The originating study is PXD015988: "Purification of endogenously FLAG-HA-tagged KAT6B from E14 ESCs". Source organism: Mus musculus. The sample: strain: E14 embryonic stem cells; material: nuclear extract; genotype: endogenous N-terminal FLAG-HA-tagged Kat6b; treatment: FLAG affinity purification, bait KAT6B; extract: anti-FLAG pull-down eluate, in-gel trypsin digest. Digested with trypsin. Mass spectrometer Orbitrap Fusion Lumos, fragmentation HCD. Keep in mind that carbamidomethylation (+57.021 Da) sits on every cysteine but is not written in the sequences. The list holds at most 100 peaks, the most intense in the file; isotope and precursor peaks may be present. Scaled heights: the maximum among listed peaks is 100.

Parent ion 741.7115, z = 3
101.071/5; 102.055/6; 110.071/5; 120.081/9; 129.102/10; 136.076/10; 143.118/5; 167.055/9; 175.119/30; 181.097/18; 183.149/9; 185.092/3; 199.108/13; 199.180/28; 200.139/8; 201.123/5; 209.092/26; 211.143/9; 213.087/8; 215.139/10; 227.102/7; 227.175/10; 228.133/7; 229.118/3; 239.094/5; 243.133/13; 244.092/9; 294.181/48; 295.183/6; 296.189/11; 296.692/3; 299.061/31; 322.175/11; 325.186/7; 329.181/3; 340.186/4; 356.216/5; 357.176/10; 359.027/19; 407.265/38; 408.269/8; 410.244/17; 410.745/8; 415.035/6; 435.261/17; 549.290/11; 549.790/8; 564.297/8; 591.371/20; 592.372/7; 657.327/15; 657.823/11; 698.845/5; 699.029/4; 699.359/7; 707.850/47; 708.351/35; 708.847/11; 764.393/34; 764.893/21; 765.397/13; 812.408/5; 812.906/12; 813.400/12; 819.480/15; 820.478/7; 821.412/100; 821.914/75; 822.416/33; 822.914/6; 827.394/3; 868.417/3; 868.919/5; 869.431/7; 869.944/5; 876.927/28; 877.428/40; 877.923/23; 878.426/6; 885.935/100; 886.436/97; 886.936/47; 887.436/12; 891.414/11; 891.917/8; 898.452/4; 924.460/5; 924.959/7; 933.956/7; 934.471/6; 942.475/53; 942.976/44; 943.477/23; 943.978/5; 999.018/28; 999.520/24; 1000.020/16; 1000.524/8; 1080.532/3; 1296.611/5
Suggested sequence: EPLLENLTSEYDLDLFRR (firm)
Molecular formula: C99H155N25O33
Precursor mass error: -4.2 ppm
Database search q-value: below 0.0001
Order not shown by the fragments: E1-P2, S9-E10, Y11-D12, L13-D14, L15-R17
Ions assigned: 102.055 [a1], 120.081 [immonium F], 136.076 [immonium Y], 175.119 [y1], 183.149 [PL-CO internal], 199.108 [a2], 199.180 [LL-CO internal], 200.139 [NL-CO internal], 201.123 [DL-CO internal], 209.092 [b2-H2O], 211.143 [PL internal], 215.139 [LT internal], 227.102 [b2], 227.175 [LL internal], 228.133 [NL internal], 229.118 [DL internal], 243.133 [LE internal], 244.092 [EN internal], 296.189 [y4++], 296.692 [y4++ M+1], 322.175 [b3-H2O], 329.181 [NLT internal], 340.186 [b3], 356.216 [LLE internal], 357.176 [LEN internal], 410.244 [y6++], 410.745 [y6++ M+1], 435.261 [b4-H2O], 549.290 [y8++], 549.790 [y8++ M+1], 564.297 [b5-H2O], 591.371 [y4], 592.372 [y4 M+1], 657.327 [y10++], 657.823 [y10++ M+1], 698.845 [y11-H2O++], 707.850 [y11++], 708.351 [y11++ M+1], 708.847 [y11++ M+2], 764.393 [y12++], 764.893 [y12++ M+1], 765.397 [y12++ M+2], 812.408 [y13-H2O++], 812.906 [y13-NH3++], 813.400 [y13-NH3++ M+1], 819.480 [y6], 820.478 [y6 M+1], 821.412 [y13++], 821.914 [y13++ M+1], 822.416 [y13++ M+2], 822.914 [y13++ M+3], 876.927 [y14-H2O++], 877.428 [y14-NH3++], 877.923 [y14-NH3++ M+1], 878.426 [y14-NH3++ M+2], 885.935 [y14++], 886.436 [y14++ M+1], 886.936 [y14++ M+2], 887.436 [y14++ M+3], 933.956 [y15-NH3++], 942.475 [y15++], 942.976 [y15++ M+1], 943.477 [y15++ M+2], 943.978 [y15++ M+3], 999.018 [y16++], 999.520 [y16++ M+1], 1000.020 [y16++ M+2], 1000.524 [y16++ M+3], 1296.611 [y10-NH3]